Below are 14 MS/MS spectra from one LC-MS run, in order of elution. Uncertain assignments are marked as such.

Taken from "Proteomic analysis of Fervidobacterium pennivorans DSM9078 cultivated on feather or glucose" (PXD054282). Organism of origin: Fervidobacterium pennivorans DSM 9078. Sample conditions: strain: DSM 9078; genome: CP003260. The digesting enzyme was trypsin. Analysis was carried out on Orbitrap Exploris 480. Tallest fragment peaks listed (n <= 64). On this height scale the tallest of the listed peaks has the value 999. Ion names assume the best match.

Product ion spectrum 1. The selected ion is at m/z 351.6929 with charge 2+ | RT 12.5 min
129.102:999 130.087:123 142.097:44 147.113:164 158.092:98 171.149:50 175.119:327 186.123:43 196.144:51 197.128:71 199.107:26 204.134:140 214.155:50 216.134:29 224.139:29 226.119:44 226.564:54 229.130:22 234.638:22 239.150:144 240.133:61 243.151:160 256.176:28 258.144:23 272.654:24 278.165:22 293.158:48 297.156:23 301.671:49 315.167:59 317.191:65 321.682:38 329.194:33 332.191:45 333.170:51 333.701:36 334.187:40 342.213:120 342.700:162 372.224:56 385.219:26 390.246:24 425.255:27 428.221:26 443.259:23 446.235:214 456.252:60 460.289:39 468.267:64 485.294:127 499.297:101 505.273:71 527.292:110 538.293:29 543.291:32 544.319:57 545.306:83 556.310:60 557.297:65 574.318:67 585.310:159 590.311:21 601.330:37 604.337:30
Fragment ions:
mz,ion
147.113,y1
204.134,y2
332.191,y4
601.330,y7
129.102,y1-H2O
130.087,y1-NH3
186.123,y2-H2O
258.144,y3-NH3
315.167,y4-NH3
Peptide candidates:
- TAPTGAGK	85%
Theoretical neutral mass: 701.3708 Da
Precursor mass error: +0.6 ppm
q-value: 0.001
Species: Fervidobacterium pennivorans
Order not shown by the fragments: A2-T4, G5-A6

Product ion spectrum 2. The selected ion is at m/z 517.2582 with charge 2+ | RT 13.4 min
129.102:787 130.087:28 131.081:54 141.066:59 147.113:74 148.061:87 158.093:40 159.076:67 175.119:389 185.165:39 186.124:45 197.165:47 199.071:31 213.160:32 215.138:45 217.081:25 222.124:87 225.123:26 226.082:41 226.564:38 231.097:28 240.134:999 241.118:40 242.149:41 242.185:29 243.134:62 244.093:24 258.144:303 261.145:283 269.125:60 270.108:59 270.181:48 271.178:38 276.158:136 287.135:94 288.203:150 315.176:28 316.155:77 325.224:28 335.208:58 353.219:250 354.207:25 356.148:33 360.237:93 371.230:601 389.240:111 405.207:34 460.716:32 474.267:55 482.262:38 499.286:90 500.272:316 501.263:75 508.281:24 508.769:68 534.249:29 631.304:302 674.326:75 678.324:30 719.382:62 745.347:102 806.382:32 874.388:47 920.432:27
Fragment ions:
mz,ion
175.119,y1
678.324,y5
806.382,y6
920.432,y7
460.716,y7^2
158.093,y1-NH3
287.135,y2-NH3
Peptide candidates:
- INQMDKER	60%

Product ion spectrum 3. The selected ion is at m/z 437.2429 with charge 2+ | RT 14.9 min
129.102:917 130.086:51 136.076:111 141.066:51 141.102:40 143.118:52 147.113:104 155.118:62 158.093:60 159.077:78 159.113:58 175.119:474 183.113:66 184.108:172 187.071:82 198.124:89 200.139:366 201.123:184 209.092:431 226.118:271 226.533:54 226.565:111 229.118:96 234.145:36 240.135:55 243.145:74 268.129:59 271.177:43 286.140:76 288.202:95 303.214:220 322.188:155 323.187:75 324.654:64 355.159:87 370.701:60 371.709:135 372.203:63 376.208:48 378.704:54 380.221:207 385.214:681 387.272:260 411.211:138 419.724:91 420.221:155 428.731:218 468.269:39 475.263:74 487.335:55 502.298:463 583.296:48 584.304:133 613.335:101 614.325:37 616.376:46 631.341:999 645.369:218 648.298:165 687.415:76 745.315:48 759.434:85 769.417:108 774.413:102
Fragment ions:
mz,ion
175.119,y1
288.202,y2
387.272,y3
502.298,y4
631.341,y5
759.434,y6
380.221,y6^2
243.145,b2
158.093,y1-NH3
271.177,y2-NH3
613.335,y5-H2O
371.709,y6-NH3^2
226.118,b2-NH3
355.159,b3-NH3
428.731,precursor-NH3^2
Peptide candidates:
- NKEDVIR	90%
Theoretical neutral mass: 872.4716 Da
Precursor mass error: -0.4 ppm
Order not shown by the fragments: none

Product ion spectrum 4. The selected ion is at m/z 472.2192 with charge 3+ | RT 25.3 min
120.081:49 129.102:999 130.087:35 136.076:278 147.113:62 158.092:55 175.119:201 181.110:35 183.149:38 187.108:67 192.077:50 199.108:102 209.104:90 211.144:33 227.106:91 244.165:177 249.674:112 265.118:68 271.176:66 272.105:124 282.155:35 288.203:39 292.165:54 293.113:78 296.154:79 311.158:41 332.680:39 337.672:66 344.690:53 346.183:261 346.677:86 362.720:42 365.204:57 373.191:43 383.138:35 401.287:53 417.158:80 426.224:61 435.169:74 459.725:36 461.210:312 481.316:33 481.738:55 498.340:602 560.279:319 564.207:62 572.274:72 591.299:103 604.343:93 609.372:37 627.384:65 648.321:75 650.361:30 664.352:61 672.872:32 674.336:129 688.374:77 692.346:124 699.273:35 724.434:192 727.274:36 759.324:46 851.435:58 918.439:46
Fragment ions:
mz,ion
175.119,y1
346.183,y3
461.210,y4
560.279,y5
688.374,y6
344.690,y6^2
851.435,y7
426.224,y7^2
572.274,y9^2
272.105,b2
435.169,b3
564.207,b4
727.274,b5
158.092,y1-NH3
481.738,y8-H2O^2
417.158,b3-H2O
136.076,imm(Y)
Peptide candidates:
- C(pyrocam)KYEYKVDGNR	75%

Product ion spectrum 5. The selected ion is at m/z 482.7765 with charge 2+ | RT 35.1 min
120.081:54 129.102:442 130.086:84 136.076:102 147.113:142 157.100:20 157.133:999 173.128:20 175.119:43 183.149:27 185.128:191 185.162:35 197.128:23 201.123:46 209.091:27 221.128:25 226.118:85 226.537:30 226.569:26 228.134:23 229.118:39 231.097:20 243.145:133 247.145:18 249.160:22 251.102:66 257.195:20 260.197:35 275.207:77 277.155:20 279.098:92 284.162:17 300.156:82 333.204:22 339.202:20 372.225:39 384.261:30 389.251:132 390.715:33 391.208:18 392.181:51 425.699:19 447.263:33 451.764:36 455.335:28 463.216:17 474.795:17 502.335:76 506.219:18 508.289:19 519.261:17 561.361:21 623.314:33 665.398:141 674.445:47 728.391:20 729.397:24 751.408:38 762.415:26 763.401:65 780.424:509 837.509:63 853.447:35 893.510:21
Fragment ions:
mz,ion
147.113,y1
275.207,y2
389.251,y3
502.335,y4
665.398,y5
333.204,y5^2
780.424,y6
390.715,y6^2
893.510,y7
447.263,y7^2
185.128,b2
300.156,b3
463.216,b4
129.102,y1-H2O
130.086,y1-NH3
257.195,y2-H2O
372.225,y3-NH3
762.415,y6-H2O
763.401,y6-NH3
157.133,a2
201.123,ID-CO internal
228.134,IN internal
229.118,ID internal
243.145,NK internal
249.160,YI-CO internal
251.102,DY-CO internal
277.155,YI internal
279.098,DY internal
392.181,IDY internal
136.076,imm(Y)
Peptide candidates:
- AIDYINKK	99%
Theoretical neutral mass: 963.5389 Da
Precursor mass error: -0.5 ppm
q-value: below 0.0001
Species: Fervidobacterium pennivorans
Order not shown by the fragments: none

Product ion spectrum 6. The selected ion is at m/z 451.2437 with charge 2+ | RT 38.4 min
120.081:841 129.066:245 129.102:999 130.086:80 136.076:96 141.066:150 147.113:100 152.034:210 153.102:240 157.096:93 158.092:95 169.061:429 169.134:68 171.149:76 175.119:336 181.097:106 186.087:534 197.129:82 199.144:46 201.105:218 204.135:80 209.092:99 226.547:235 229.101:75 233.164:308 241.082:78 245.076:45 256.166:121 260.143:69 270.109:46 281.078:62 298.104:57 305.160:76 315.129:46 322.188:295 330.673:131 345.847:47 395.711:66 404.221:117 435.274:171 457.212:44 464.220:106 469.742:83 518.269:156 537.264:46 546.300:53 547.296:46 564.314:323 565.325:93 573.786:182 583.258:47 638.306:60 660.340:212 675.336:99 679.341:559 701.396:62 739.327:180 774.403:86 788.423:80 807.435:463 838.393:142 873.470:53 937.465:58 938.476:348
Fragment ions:
mz,ion
147.113,y1
204.135,y2
464.220,y4
660.340,y6
330.673,y6^2
129.066,b2
129.102,y1-H2O
130.086,y1-NH3
Peptide candidates:
- GALPVMEGK	80%

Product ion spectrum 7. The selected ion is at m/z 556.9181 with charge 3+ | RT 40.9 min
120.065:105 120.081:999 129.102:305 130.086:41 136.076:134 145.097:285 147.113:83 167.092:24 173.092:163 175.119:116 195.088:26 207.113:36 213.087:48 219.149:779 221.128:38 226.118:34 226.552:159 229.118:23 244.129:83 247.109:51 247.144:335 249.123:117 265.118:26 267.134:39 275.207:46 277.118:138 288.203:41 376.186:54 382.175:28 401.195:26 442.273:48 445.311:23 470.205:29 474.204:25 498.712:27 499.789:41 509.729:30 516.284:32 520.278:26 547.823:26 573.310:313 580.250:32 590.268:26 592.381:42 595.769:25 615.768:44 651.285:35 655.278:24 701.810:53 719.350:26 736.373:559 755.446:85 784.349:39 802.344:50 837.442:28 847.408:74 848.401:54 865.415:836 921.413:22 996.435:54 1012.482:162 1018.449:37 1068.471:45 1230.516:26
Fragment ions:
mz,ion
120.065,y1
267.134,y2
921.413,y8
1068.471,y9
784.349,y14^2
173.092,b2
244.129,b3
595.769,b11^2
701.810,b13^2
249.123,y2-H2O
226.118,b3-H2O
145.097,a2
120.081,imm(F)
136.076,imm(Y)
Peptide candidates:
- TAAYGHFGRNDPDFT	95%
Theoretical neutral mass: 1667.7328 Da
Precursor mass error: -0.2 ppm
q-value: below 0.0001
Species: Fervidobacterium pennivorans
Order not shown by the fragments: Y4-H6, G8-D11, P12-D13

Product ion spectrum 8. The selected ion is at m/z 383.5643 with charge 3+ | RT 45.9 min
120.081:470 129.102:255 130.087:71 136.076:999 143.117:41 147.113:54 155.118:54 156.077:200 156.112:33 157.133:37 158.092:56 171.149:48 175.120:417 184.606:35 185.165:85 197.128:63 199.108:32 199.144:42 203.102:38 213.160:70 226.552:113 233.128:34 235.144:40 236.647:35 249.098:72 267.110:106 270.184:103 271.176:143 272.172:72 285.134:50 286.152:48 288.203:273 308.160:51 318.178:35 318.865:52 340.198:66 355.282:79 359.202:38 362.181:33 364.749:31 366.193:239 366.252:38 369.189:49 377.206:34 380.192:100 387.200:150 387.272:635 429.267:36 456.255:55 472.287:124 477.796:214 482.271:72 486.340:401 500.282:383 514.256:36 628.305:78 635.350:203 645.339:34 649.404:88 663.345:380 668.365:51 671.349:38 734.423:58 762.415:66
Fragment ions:
mz,ion
175.120,y1
288.203,y2
387.272,y3
486.340,y4
649.404,y5
286.152,b2
387.200,b3
500.282,b4
663.345,b5
762.415,b6
158.092,y1-NH3
271.176,y2-NH3
369.189,b3-H2O
482.271,b4-H2O
645.339,b5-H2O
359.202,a3
472.287,a4
635.350,a5
734.423,a6
171.149,VV-CO internal
185.165,VL-CO internal
199.144,VV internal
213.160,VL internal
136.076,imm(Y)
Peptide candidates:
- ERTLYVVLR	99%
Theoretical neutral mass: 1147.6713 Da
Precursor mass error: -0.2 ppm
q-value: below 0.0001
Species: Fervidobacterium pennivorans
Order not shown by the fragments: E1-R2

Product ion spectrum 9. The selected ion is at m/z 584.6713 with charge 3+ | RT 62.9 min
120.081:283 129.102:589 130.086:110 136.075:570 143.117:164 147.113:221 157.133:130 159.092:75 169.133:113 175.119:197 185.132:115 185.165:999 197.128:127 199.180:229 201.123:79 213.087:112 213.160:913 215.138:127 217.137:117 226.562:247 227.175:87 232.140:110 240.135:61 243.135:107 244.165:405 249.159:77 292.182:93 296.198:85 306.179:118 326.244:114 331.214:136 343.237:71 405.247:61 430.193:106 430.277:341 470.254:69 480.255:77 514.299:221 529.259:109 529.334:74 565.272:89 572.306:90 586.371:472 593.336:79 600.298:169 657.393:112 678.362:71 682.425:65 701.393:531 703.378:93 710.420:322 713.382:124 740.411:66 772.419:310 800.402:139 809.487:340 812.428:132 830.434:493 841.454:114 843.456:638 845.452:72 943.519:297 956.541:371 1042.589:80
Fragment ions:
mz,ion
175.119,y1
232.140,y2
430.277,y4
586.371,y6
701.393,y7
830.434,y8
943.519,y9
1042.589,y10
514.299,b5
306.179,b6^2
710.420,b7
809.487,b8
405.247,b8^2
812.428,y8-H2O
593.336,b6-H2O
682.425,a7
296.198,PVV internal
Peptide candidates:
- TNKGIPVVLEDGVVVGR	99%
Theoretical neutral mass: 1750.9941 Da
Precursor mass error: -1.2 ppm
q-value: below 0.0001
Species: Fervidobacterium pennivorans
Order not shown by the fragments: T1-I5, G12-V13

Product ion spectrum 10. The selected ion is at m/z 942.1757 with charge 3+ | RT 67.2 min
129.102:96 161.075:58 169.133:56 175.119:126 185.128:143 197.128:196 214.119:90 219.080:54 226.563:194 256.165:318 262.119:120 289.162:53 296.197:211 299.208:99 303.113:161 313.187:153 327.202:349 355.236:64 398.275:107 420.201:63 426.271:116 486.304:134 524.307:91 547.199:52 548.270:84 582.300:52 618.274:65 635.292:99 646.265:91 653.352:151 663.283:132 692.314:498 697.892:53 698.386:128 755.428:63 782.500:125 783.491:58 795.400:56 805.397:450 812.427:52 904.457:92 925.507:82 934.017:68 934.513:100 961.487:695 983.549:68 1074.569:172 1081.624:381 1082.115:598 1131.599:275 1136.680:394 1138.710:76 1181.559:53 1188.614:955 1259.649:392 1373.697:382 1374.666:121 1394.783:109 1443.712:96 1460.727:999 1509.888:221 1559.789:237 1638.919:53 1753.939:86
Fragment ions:
mz,ion
486.304,y4
782.500,y7
1136.680,y10
1509.888,y13
755.428,y13^2
1638.919,y14
1753.939,y15
934.017,y16^2
983.549,y17^2
1081.624,y19^2
303.113,b3
663.283,b6
129.102,y1-H2O
925.507,y16-NH3^2
547.199,b5-NH3
646.265,b6-NH3
161.075,a2
934.513,y16^2 iso1
Peptide candidates:
- GMNFNVPVVIDEPYIPEKPAKPNKK	90%
Theoretical neutral mass: 2823.4993 Da
Precursor mass error: +2.1 ppm
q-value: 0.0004
Species: Fervidobacterium pennivorans
Order not shown by the fragments: G1-N3, F4-V6, P7-V8, P13-I15, P16-K18, P19-K21, P22-K25

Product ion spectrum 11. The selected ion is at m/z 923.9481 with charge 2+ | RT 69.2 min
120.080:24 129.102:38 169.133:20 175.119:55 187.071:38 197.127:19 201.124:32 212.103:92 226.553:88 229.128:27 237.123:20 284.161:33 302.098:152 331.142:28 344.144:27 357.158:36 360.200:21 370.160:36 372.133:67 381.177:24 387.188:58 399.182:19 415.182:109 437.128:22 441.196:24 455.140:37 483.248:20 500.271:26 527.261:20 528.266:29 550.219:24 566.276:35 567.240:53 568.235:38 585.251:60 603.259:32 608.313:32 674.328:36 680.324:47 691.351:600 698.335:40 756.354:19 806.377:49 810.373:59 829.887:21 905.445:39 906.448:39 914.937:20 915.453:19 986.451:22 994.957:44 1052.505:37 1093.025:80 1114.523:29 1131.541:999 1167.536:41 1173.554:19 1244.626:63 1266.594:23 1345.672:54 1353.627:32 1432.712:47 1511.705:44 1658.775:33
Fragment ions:
mz,ion
175.119,y1
360.200,y3
691.351,y6
806.377,y7
905.445,y8
1131.541,y10
566.276,y10^2
1244.626,y11
1345.672,y12
1432.712,y13
187.071,b2
302.098,b3
415.182,b4
603.259,b6
674.328,y6-NH3
1114.523,y10-NH3
585.251,b6-H2O
698.335,b7-H2O
387.188,a4
914.937,precursor-H2O^2
201.124,LS internal
344.144,EVD internal
441.196,PEVD internal
906.448,y8 iso1
Peptide candidates:
- GEDLSTIPEVDPYAGQR	99%
Theoretical neutral mass: 1845.8745 Da
Precursor mass error: +3.9 ppm
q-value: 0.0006
Species: Fervidobacterium pennivorans
Order not shown by the fragments: G1-E2, P8-E9, P12-A14, G15-Q16

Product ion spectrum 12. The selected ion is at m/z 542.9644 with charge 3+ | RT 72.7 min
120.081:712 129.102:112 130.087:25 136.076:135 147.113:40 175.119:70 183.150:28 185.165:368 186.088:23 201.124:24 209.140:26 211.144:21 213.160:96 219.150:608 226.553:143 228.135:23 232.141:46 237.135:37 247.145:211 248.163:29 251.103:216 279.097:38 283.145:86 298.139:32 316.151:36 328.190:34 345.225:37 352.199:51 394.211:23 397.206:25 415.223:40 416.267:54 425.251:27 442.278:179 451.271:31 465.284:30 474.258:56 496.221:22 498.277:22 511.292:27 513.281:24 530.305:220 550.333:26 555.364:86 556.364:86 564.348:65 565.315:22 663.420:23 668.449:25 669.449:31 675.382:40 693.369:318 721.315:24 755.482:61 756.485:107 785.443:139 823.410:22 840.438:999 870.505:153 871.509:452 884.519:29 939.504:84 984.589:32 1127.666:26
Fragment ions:
mz,ion
147.113,y1
248.163,y2
474.258,y4
785.443,y7
884.519,y8
511.292,y9^2
279.097,b2
939.504,b8
129.102,y1-H2O
130.087,y1-NH3
251.103,a2
136.076,imm(Y)
Peptide candidates:
- DYITIHVPLTPETK	80%

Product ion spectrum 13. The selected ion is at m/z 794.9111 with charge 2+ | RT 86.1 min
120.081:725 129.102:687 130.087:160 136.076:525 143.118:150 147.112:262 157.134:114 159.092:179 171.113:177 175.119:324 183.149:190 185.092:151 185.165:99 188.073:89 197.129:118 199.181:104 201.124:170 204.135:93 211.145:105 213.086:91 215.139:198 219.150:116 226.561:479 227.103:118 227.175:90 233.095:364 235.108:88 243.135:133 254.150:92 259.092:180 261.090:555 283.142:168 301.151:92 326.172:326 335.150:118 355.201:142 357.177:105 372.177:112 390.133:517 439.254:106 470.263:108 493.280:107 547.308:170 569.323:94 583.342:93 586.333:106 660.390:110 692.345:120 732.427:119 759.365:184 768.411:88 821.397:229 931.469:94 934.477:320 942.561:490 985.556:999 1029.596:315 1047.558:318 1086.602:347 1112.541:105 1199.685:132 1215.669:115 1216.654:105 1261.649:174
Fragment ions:
mz,ion
147.112,y1
547.308,y5
660.390,y6
985.556,y9
493.280,y9^2
1086.602,y10
1199.685,y11
261.090,b2
390.133,b3
129.102,y1-H2O
130.087,y1-NH3
201.124,y2-NH3
233.095,a2
326.172,PEV internal
372.177,EQ(deam)L internal
439.254,PEVI internal
Peptide candidates:
- MEQ(deam)LTPEVISELAK	99%
Theoretical neutral mass: 1587.8066 Da
Precursor mass error: +0.7 ppm
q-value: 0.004
Species: Fervidobacterium pennivorans
Order not shown by the fragments: M1-E2, P6-V8, S10-A13

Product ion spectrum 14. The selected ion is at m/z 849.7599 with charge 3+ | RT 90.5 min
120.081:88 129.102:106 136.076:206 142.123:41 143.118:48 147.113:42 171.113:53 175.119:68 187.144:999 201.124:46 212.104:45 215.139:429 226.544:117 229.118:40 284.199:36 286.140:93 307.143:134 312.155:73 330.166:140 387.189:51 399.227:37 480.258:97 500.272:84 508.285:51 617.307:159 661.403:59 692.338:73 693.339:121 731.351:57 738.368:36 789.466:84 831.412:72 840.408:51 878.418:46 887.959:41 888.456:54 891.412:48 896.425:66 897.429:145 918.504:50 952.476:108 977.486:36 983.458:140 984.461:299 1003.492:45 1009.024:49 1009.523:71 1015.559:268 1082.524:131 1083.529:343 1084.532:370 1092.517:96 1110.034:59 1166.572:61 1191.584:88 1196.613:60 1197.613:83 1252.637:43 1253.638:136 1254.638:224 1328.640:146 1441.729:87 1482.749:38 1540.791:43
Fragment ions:
mz,ion
147.113,y1
307.143,y2
617.307,y5
731.351,y6
878.418,y7
977.486,y8
1092.517,y9
1191.584,y10
1328.640,y11
1441.729,y12
1540.791,y13
1110.034,y19^2
1166.572,y20^2
215.139,b2
500.272,b5
129.102,y1-H2O
187.144,a2
284.199,ILG internal
286.140,LGD internal
120.081,imm(F)
136.076,imm(Y)
Peptide candidates:
- TILGDEDVYVIHVDVFNPNVC(cam)K isolated at M+1	99%
Theoretical neutral mass: 2545.2523 Da
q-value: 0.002
Species: Fervidobacterium pennivorans
Order not shown by the fragments: T1-I2, G4-D5, E6-Y9, P18-V20